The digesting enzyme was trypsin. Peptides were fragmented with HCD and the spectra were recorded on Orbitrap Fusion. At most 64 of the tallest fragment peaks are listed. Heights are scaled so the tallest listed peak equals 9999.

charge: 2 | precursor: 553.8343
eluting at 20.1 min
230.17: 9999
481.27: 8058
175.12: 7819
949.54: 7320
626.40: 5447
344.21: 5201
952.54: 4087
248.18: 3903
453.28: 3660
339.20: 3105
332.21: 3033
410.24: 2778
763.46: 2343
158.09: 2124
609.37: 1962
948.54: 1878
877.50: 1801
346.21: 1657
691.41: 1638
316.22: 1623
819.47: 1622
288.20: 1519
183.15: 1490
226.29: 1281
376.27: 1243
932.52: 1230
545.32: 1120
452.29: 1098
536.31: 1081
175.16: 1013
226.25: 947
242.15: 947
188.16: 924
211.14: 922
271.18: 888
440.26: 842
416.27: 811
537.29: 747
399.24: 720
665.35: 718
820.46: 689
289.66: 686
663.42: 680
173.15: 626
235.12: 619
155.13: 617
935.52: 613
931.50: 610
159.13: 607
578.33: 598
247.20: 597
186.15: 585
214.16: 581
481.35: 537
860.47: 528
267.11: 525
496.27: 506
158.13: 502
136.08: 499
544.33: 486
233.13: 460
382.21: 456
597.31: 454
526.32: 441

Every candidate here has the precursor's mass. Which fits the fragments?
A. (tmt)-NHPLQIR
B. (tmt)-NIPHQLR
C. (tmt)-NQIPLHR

A

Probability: 99%
Peak assignments: y(1)-NH3 = 158.09, y(1) = 175.12, int PL-CO = 183.15, int PL = 211.14, int LQ-CO = 214.16, intact tag = 230.17, int HP = 235.12, int LQ = 242.15, y(2)-NH3 = 271.18, y(2) = 288.20, a(1) = 316.22, int PLQ = 339.20, b(1) = 344.21, b(4)++ = 346.21, y(3)-NH3 = 399.24, b(5)++ = 410.24, y(3) = 416.27, int PLQI = 452.29, a(2) = 453.28, b(2) = 481.27, precursor-NH3++ = 545.32, b(3) = 578.33, y(5)-NH3 = 609.37, y(5) = 626.40, a(4) = 663.42, b(4) = 691.41, y(6) = 763.46, b(5) = 819.47